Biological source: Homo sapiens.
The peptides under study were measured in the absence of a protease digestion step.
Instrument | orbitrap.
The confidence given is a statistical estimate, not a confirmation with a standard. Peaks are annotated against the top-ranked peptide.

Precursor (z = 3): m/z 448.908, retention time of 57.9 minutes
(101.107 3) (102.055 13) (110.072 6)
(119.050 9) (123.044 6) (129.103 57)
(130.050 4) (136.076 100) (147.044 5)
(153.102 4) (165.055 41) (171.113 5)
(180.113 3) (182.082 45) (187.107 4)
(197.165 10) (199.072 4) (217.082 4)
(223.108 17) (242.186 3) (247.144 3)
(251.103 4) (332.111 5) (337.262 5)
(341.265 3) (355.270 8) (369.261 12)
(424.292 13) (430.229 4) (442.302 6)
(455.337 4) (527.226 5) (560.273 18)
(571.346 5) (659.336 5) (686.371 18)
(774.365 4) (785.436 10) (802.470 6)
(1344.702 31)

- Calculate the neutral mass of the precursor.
  1343.702 Da, which is the difference m/z − 1.00728 multiplied by 3.

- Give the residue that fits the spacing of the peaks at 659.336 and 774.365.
  Taking the difference yields 115.029, in agreement with aspartate (D), residue mass 115.027.

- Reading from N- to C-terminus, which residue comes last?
  Residue: tyrosine (Y).

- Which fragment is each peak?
  101.107 [a1] | 102.055 [immonium E] | 136.076 [immonium Y] | 182.082 [y1] | 199.072 [internal SE-H2O] | 217.082 [internal SE] | 223.108 [internal SY-CO] | 242.186 [b2] | 251.103 [internal SY] | 332.111 [internal SED] | 337.262 [b3-H2O] | 355.270 [b3] | 424.292 [b4-H2O] | 430.229 [internal DVKS] | 442.302 [b4] | 560.273 [y4] | 571.346 [b5] | 659.336 [y5] | 686.371 [b6] | 774.365 [y6] | 785.436 [b7] | 1344.702 [p]

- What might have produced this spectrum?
  KLLSEDVKSYY
Certainty: 99%
Alternative assignments: n/a

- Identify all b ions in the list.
  b2, b3, b4, b5, b6 and b7.

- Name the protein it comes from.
  Tyrosine-protein phosphatase non-receptor type 2 (PTPN2, P17706), residues 144 to 154.